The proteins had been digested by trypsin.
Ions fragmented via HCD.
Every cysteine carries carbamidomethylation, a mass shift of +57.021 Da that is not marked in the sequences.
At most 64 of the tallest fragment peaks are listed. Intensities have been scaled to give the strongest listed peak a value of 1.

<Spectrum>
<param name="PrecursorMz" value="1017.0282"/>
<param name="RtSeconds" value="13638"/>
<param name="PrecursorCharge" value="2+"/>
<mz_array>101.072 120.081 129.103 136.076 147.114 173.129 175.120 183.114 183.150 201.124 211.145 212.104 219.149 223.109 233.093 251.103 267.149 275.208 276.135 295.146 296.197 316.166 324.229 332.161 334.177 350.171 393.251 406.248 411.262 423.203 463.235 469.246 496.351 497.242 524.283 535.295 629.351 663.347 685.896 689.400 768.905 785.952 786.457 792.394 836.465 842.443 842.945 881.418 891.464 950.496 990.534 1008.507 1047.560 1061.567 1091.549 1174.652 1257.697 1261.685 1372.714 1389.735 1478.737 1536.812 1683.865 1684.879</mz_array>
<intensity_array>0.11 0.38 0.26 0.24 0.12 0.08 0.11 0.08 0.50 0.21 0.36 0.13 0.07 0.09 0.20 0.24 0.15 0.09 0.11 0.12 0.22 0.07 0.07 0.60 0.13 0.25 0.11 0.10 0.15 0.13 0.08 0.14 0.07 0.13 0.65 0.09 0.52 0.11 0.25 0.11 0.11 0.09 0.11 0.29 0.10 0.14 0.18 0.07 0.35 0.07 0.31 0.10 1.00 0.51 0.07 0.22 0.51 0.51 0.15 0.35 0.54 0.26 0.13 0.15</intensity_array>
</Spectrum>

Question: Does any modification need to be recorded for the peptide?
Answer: No reportable modification.

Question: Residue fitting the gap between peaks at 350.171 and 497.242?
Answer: Measured gap 147.071 versus residue mass 147.068: a match to phenylalanine (F).

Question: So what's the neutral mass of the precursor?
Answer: Neutral mass = 2 × (m/z − 1.00728) = 2032.042 Da.

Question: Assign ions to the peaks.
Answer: y1 +K (147.114); y2 +K (275.208); y3 +M (406.248); y4 +E (535.295); y5 +Q (663.347); y6 +E (792.394); y7 +V (891.464); y8 +V (990.534); y9 +A (1061.567); y10 +L (1174.652); y11 +S (1261.685); y12 +Q (1389.735); y13 +F (1536.812); y13++ (768.905); y14 +F (1683.865); y14++ (842.443); b2 +YS (251.103); b3 +V (350.171); b4 +F (497.242); y1-H2O (129.103); y12-NH3 (1372.714); b2-H2O (233.093); b3-H2O (332.161); a2 (223.109); a4 (469.246); precursor-NH3++ (1008.507); int. SL-CO (173.129); int. SL-H2O (183.114); int. SL (201.124); int. FF-CO (267.149); int. FQ (276.135); int. FF (295.146); int. SVF-H2O (316.166); int. SVF (334.177); int. FFQ (423.203); imm Q (101.072); imm F (120.081); imm Y (136.076); y14++ isotope (842.945); y14 isotope (1684.879)

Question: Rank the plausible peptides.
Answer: YSVFFQSLAVVEQEMKK
Assignment confidence: high, 99%

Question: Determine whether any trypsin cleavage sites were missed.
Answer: Cleavage was missed after K16, for a total of 1.

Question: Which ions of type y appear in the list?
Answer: y1, y2, y3, y4, y5, y6, y7, y8, y9, y10, y11, y12, y13 and y14.

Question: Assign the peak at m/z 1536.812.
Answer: m/z 1536.812 is assigned as y13, that is, the last 13 residues (FQSLAVVEQEMKK), charge 1+.